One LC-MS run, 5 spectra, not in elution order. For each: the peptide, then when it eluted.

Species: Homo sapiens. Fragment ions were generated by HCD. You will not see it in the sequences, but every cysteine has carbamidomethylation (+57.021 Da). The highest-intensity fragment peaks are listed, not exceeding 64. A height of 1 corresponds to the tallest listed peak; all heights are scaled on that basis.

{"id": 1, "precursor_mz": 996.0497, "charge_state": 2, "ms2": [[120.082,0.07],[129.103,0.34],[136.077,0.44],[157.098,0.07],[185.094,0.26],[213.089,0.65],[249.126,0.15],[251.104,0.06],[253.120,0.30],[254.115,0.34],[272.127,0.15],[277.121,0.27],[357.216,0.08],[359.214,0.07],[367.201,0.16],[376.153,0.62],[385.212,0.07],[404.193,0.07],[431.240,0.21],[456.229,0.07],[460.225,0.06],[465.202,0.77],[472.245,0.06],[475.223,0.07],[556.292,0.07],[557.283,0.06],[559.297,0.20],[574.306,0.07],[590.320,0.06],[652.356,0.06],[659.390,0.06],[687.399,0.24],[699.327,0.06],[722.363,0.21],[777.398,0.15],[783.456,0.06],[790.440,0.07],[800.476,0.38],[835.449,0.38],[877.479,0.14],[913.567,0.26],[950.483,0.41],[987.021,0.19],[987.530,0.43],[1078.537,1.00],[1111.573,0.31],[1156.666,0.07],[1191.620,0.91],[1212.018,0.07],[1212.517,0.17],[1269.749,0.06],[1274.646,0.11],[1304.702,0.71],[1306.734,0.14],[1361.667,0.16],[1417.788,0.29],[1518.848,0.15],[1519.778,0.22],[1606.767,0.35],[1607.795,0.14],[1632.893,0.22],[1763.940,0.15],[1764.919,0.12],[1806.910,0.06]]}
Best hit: KVMNTLLIQDIYQQQR
Estimated confidence: 99%
Annotated peaks:
136.08,imm. Y
359.21,b3
431.24,y3
456.23,b4-NH3
460.23,internal MNTL
556.29,b5-H2O
557.28,b5-NH3
559.30,y4
574.31,b5
687.40,b6
722.36,y5
783.46,b7-NH3
800.48,b7
835.45,y6
913.57,b8
950.48,y7
987.53,precursor-NH3^2
1078.54,y8
1156.67,b10
1191.62,y9
1269.75,b11
1304.70,y10
1417.79,y11
1518.85,y12
1632.89,y13
1763.94,y14
Likely interfering peptide: SPSLSGTSYSFSSLENTVK, 2+, precursor 995.99. Ions: b2 185.09, b3 272.13, b4 385.21, b5 472.25, y5 590.32, y7 790.44, y10 1111.57, y12 1361.67, y15 1606.77
Retention time: 53.7 min

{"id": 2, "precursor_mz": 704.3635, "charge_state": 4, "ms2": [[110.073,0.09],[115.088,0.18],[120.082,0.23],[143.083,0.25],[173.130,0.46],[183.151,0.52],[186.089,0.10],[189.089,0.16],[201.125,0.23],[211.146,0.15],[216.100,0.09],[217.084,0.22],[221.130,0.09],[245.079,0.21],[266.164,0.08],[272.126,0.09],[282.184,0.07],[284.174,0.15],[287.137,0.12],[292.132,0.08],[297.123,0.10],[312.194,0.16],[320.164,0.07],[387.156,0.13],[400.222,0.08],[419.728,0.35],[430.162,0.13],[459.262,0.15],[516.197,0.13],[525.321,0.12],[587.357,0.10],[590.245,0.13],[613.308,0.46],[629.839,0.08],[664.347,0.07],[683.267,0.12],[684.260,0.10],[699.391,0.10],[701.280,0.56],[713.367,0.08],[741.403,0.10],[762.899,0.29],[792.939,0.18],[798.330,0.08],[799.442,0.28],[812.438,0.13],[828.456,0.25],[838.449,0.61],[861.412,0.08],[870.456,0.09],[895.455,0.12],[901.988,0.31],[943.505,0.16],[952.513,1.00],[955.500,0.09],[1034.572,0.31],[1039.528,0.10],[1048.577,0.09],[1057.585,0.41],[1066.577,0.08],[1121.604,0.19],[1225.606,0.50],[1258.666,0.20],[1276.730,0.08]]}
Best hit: AAEDEGQPITFAVQVHSPVPSEAGIHK
Estimated confidence: 99%
Annotated peaks:
110.07,imm. H
115.09,a2
120.08,imm. F
143.08,b2
183.15,internal PI-CO
186.09,internal GQ
189.09,internal SE-CO
211.15,internal PI
217.08,internal SE
245.08,internal ED
266.16,y2-H2O
272.13,b3
284.17,y2
312.19,internal PIT
320.16,internal TFA
387.16,b4
419.73,y8^2
430.16,internal DEGQ
459.26,internal PITF
516.20,b5
525.32,y5
629.84,y12^2
683.27,b7-H2O
701.28,b7
792.94,y15^2
798.33,b8
828.46,y16^2
838.45,y8
901.99,y17^2
943.51,y18-H2O^2
952.51,y18^2
1034.57,y10
1048.58,y20-H2O^2
1057.59,y20^2
1121.60,y11
1258.67,y12
Retention time: 48.8 min

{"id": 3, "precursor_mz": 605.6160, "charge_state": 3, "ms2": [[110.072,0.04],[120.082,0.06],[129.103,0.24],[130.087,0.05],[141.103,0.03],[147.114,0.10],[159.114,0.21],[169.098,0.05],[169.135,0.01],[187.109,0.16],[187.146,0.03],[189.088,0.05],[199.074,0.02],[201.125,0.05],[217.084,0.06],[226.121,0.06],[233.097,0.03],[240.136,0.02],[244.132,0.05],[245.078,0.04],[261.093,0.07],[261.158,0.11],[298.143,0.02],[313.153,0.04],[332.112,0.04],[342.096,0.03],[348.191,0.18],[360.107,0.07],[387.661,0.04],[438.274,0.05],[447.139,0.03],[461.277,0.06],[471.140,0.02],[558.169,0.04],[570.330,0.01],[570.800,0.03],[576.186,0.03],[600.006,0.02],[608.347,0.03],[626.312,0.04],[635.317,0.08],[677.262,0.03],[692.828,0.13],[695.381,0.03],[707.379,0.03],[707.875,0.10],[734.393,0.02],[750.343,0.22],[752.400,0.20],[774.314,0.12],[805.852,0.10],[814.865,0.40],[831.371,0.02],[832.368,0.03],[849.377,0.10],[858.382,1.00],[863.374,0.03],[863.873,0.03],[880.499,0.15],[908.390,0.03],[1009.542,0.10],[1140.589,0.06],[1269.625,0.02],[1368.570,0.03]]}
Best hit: VSEDDEMEKLYKSLE
Estimated confidence: 90%
Annotated peaks:
159.11,a2
169.10,b2-H2O
187.11,b2
298.14,b3-H2O
570.80,y9^2
626.31,y10-H2O^2
635.32,y10^2
692.83,y11^2
734.39,y6-H2O
750.34,y12^2
752.40,y6
805.85,y13-H2O^2
814.87,y13^2
849.38,y14-H2O^2
858.38,y14^2
880.50,y7
1009.54,y8
1140.59,y9
1269.63,y10
Retention time: 39.4 min

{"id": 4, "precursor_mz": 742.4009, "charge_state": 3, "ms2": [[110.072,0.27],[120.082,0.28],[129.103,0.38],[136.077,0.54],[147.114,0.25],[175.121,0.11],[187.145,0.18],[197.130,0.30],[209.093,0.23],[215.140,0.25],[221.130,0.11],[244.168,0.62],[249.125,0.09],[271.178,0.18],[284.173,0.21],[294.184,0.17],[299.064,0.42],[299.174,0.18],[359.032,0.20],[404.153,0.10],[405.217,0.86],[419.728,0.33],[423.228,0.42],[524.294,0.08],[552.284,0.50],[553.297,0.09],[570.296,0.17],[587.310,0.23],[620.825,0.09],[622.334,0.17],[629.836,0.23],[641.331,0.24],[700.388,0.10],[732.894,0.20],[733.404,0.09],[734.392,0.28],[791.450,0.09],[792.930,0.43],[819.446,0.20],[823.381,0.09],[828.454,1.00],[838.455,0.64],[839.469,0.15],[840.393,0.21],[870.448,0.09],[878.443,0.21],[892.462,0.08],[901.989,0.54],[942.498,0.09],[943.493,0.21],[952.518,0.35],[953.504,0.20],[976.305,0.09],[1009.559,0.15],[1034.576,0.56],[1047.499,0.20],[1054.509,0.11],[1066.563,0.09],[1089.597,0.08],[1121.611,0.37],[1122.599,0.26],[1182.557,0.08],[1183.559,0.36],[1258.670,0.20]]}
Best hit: (-17.03)-QPITFAVQVHSPVPSEAGIHK
Estimated confidence: 99%
Annotated peaks:
110.07,imm. H
120.08,imm. F
129.10,y1-H2O
147.11,y1
187.15,internal IT-CO
197.13,internal PV
209.09,b2
215.14,internal IT
221.13,internal TF-CO
249.13,internal TF
284.17,y2
294.18,a3
299.17,internal AVQ
405.22,b4-H2O
419.73,y8^2
423.23,b4
552.28,b5-H2O
570.30,b5
587.31,b11-H2O^2
620.83,y12-H2O^2
629.84,y12^2
641.33,b6
734.39,b14-NH3^2
792.93,y15^2
819.45,y16-H2O^2
828.45,y16^2
838.46,y8
901.99,y17^2
943.49,y18-H2O^2
952.52,y18^2
1034.58,y10
1121.61,y11
1258.67,y12
Retention time: 53.4 min

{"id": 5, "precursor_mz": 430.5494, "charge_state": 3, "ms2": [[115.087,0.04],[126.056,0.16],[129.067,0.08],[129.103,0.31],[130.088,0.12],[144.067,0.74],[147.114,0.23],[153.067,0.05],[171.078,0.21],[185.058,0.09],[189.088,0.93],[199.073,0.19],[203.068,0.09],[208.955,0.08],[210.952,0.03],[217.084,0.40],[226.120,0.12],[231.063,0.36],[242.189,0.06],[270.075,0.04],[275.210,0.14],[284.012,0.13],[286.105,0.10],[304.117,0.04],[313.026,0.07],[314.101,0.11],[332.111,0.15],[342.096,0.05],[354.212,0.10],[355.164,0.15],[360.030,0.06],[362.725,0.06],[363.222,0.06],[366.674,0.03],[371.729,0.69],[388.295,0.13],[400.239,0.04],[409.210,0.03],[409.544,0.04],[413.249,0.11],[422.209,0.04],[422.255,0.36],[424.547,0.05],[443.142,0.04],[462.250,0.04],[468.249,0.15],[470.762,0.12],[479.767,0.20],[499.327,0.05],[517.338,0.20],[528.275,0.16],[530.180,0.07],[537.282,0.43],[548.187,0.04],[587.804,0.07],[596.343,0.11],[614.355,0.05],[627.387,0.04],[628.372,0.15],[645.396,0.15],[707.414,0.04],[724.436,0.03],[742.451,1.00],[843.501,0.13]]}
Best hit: DTDDTPQELKK
Estimated confidence: 99%
Annotated peaks:
129.10,y1-H2O
130.09,y1-NH3
147.11,y1
189.09,a2
199.07,b2-H2O
203.07,internal DD-CO
217.08,b2
226.12,internal PQ
231.06,internal DD
242.19,internal LK
275.21,y2
304.12,a3
314.10,b3-H2O
332.11,b3
355.16,internal PQE
362.73,y6-H2O^2
371.73,y6^2
388.30,y3
413.25,y7-H2O^2
422.26,y7^2
424.55,precursor-H2O^3
468.25,internal PQEL
470.76,y8-H2O^2
479.77,y8^2
499.33,y4-H2O
517.34,y4
528.28,y9-H2O^2
530.18,b5-H2O
537.28,y9^2
548.19,b5
587.80,y10^2
596.34,internal PQELK
627.39,y5-H2O
628.37,y5-NH3
645.40,y5
724.44,y6-H2O
742.45,y6
843.50,y7
Retention time: 25.1 min